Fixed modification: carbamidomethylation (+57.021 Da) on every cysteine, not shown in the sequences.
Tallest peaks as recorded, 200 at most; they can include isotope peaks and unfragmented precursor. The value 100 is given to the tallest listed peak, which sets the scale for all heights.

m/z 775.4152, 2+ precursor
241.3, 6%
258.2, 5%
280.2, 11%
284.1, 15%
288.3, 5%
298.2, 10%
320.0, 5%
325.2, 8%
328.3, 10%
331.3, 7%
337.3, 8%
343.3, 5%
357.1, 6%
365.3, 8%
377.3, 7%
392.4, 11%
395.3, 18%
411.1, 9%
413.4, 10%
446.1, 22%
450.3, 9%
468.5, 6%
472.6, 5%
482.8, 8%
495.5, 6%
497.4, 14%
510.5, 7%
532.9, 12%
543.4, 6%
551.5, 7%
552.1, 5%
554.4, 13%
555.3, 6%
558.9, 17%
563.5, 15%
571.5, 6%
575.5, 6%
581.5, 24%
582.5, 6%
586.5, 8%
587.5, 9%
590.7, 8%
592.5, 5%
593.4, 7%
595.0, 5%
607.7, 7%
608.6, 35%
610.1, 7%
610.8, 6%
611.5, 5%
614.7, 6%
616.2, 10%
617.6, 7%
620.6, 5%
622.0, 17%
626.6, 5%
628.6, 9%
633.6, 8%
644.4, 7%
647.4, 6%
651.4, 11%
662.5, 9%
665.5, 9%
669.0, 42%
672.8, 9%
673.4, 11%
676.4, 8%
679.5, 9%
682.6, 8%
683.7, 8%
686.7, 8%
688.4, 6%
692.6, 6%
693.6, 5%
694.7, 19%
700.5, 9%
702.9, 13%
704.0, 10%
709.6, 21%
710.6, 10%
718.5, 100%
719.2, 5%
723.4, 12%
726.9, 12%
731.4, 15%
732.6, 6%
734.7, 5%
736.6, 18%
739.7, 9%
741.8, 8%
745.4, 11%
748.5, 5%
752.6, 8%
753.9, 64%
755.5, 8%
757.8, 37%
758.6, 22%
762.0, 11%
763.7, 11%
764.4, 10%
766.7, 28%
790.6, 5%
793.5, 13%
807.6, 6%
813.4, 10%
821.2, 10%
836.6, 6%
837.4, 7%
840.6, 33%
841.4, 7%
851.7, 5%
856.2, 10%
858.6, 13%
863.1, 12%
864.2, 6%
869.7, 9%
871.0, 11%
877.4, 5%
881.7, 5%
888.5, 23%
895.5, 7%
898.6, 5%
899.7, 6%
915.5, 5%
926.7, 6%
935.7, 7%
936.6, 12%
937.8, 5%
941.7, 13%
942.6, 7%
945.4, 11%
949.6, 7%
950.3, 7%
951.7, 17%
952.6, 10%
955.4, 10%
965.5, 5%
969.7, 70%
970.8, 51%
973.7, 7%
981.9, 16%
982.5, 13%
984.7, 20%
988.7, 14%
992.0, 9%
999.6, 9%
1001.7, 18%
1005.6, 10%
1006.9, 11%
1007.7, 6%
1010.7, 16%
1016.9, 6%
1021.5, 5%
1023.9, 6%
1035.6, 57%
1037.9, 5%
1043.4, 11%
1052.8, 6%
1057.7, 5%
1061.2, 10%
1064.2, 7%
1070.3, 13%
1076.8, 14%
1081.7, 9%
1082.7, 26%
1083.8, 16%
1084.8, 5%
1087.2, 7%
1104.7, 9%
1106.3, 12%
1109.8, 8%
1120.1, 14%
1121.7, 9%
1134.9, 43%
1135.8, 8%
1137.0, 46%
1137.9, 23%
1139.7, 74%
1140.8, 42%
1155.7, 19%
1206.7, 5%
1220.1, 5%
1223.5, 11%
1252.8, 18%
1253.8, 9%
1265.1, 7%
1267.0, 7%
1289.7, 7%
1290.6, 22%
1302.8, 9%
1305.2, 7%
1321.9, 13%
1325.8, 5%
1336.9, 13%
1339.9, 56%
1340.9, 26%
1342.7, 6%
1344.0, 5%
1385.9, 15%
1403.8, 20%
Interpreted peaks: 395.3 y3 +FTK, 551.5 y5 +GV, 608.6 y6 +G, 739.7 y7 +M, 840.6 y8 +T, 969.7 y9 +E, 1082.7 y10 +I, 1139.7 y11 +G, 1252.8 y12 +L, 1339.9 y13 +S, 468.5 b5, 581.5 b6 +I, 999.6 b10, 1155.7 b12 +GV, 1302.8 b13 +F, 1121.7 y11-H2O, 1321.9 y13-H2O, 563.5 b6-H2O, 692.6 b7-H2O, 1385.9 b14-H2O, 766.7 parent-H2O^2, 582.5 b6 M+1, 970.8 y9 M+1, 1083.8 y10 M+1, 1140.8 y11 M+1, 1253.8 y12 M+1, 1340.9 y13 M+1
Peptide call: PLSLGIETMGGVFTK, probability 0.99
Calculated mass: 1548.8222 Da
Intensity explained: 25%
Species: Bacillus subtilis
Specificity: one end was not made by the enzyme
Residues whose order the peaks leave open: P1-L2, G11-V12, T14-K15

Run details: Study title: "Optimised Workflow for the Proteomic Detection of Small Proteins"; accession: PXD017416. Source organism: Bacillus subtilis subsp. subtilis str. 168. The sample: strain: 168 trp+; material: cells; extract: Lys-C digest; method: LTQ Orbitrap Elite, CID. Method used for fragmentation: CID. Fragments were measured at unit resolution, so match them within 0.5 m/z.